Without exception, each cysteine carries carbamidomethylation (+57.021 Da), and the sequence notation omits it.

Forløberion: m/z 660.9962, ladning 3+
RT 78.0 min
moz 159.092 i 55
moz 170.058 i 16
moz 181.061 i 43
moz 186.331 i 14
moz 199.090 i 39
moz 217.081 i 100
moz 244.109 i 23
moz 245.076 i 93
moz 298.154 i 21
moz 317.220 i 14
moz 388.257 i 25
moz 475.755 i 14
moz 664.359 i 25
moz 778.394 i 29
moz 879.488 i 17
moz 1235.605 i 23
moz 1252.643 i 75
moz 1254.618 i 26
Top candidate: DELGWKPEFTNFEAGLK
Confidence: probable, 90%
Other contenders: n/a
Chemical formula: C92H133N21O28
Mass error: +2.0 ppm
Share of listed intensity explained: 71%
Fragment assignments: W immonium = 159.09; a2 = 217.08; int GW = 244.11; b2 = 245.08; y3 = 317.22; y4 = 388.26; y6 = 664.36; y7 = 778.39; y11-NH3 = 1235.61; y11 = 1252.64

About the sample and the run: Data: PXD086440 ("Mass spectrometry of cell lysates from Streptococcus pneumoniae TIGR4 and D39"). The study covers Streptococcus pneumoniae TIGR4 and Streptococcus pneumoniae D39. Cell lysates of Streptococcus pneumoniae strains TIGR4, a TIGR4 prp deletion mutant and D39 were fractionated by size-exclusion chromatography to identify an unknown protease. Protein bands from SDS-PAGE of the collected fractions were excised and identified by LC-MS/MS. Conditions of this sample: strain: D39; genotype: wild type; material: cell lysate; extract: size-exclusion fractions 4-5, >10 kDa, SDS-PAGE band. Peptides were generated by digestion with trypsin. For these measurements the instrument was Q Exactive HF.